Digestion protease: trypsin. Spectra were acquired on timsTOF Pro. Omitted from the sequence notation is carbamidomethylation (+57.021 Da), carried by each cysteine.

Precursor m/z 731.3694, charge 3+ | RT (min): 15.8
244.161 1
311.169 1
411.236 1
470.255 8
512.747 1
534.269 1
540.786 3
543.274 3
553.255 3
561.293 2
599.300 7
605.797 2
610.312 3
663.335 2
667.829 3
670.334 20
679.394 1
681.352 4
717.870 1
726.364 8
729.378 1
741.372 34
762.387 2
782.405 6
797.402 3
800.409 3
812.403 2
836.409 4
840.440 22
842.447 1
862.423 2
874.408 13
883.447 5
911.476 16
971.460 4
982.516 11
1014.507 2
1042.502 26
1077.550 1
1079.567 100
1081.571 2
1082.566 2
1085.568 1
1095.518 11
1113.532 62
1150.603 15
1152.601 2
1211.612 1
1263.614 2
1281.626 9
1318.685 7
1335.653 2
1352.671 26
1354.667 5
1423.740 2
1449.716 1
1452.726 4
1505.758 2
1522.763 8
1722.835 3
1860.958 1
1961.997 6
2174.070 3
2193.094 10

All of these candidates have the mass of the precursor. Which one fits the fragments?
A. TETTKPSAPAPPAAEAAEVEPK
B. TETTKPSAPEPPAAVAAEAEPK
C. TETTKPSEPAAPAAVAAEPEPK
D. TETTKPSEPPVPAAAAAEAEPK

Answer: C
Looking at matched b and y ions, we get 7 for A, 6 for B, 24 for C and 8 for D.

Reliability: 0.99
Peak identities: 244.16 -> y2 | 311.17 -> int AAPA | 470.26 -> y4 | 512.75 -> b10-18^2+ | 543.27 -> b5-18 | 553.26 -> int PSEPAA | 599.30 -> y5 | 605.80 -> b12^2+ | 667.83 -> b14-18^2+ | 670.33 -> y6 | 726.36 -> b15^2+ | 741.37 -> y7 | 797.40 -> b17^2+ | 840.44 -> y8 | 874.41 -> b8 | 911.48 -> y9 | 971.46 -> b9 | 982.52 -> y10 | 1014.51 -> a10 | 1042.50 -> b10 | 1079.57 -> y11 | 1095.52 -> b11-18 | 1113.53 -> b11 | 1150.60 -> y12 | 1263.61 -> b13-18 | 1281.63 -> b13 | 1318.69 -> y14 | 1352.67 -> b14 | 1522.76 -> b16 | 1722.84 -> b18 | 1860.96 -> y19 | 1962.00 -> y20